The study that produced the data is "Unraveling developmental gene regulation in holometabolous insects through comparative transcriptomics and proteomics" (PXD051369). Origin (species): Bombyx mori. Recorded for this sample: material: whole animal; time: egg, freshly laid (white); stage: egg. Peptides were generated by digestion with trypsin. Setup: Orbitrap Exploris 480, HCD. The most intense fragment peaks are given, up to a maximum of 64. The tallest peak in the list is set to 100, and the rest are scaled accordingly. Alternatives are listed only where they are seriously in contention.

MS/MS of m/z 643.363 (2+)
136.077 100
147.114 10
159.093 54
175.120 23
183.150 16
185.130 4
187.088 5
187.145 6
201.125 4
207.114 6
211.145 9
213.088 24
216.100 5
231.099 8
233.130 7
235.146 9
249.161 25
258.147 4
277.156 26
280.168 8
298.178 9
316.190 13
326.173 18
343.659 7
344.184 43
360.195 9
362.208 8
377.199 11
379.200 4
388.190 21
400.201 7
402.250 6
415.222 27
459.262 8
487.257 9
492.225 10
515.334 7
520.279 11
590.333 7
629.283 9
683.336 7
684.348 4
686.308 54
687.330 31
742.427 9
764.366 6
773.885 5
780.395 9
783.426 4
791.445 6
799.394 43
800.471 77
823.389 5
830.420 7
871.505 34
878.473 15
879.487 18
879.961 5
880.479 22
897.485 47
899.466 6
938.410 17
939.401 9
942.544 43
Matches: {"[Acetyl]-STIAAPLSVAGTR": "very strong"}
PTMs: acetylation on the N-terminus
Bonds covered: 7 of 12
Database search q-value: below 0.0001
Protein: T-complex protein 1 subunit alpha (101742382, A0A8R2AFN9)
Location: 2-14
Organism: Bombyx mori
Measured neutral mass: 1284.711 Da
Ions assigned:
136.077 100 ?
147.114 10 ?
159.093 54 ?
175.120 23 y1
183.150 16 ?
185.130 4 ?
187.088 5 ?
187.145 6 ?
201.125 4 ?
207.114 6 ?
211.145 9 ?
213.088 24 b2-H2O
216.100 5 ?
231.099 8 b2
233.130 7 ?
235.146 9 ?
249.161 25 ?
258.147 4 internal-SVA
277.156 26 ?
280.168 8 internal-PLS-H2O
298.178 9 internal-PLS
316.190 13 a3
326.173 18 b3-H2O
343.659 7 ?
344.184 43 b3
360.195 9 ?
362.208 8 ?
377.199 11 ?
379.200 4 ?
388.190 21 ?
400.201 7 ?
402.250 6 ?
415.222 27 b4
459.262 8 ?
487.257 9 ?
492.225 10 ?
515.334 7 ?
520.279 11 ?
590.333 7 y6
629.283 9 ?
683.336 7 ?
684.348 4 ?
686.308 54 ?
687.330 31 ?
742.427 9 ?
764.366 6 ?
773.885 5 ?
780.395 9 ?
783.426 4 b8
791.445 6 ?
799.394 43 ?
800.471 77 y8
823.389 5 ?
830.420 7 ?
871.505 34 y9
878.473 15 ?
879.487 18 ?
879.961 5 ?
880.479 22 ?
897.485 47 ?
899.466 6 ?
938.410 17 ?
939.401 9 ?
942.544 43 y10